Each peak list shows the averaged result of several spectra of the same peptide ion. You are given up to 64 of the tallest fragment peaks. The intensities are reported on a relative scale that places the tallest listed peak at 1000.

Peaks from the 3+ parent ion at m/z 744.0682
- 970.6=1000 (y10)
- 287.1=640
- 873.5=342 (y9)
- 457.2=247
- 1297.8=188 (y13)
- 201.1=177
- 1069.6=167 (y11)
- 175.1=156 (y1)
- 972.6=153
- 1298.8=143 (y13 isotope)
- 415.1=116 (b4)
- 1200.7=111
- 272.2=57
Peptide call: MLAVFSGQVVEVPAELVAAGSR - 90%
Chemical formula: C99H164N26O30S
Explained intensity: 60%
Order not shown by the fragments: M1-V4, F5-V9, V10-E11, A14-S21

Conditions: Species sampled: Zea mays. Fragmentation was done with HCD. Fragment tolerance: 0.5 m/z.